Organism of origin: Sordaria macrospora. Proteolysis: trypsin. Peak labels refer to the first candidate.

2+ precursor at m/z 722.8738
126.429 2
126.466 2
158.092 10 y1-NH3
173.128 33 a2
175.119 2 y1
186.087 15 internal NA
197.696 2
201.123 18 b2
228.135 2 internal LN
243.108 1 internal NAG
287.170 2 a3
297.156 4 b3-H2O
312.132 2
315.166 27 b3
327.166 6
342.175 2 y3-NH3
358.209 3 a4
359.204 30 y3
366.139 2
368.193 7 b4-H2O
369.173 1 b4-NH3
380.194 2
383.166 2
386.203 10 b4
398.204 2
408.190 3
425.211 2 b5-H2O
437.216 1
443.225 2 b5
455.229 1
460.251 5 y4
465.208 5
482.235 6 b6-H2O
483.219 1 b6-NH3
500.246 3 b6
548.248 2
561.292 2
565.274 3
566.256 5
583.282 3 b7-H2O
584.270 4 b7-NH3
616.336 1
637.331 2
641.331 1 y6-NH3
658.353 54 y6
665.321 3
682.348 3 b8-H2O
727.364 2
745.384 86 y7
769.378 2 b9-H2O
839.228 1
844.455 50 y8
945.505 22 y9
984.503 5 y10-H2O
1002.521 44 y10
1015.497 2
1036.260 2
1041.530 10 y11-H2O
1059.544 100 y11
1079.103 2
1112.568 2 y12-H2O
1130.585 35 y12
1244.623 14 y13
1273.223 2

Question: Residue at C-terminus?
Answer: The residue is arginine (R).

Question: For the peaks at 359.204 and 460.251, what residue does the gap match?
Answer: They sit 101.047 apart, and that matches threonine (T) (residue mass 101.048).

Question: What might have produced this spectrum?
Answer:
- SLNAGGTVSPTTPSR | 99%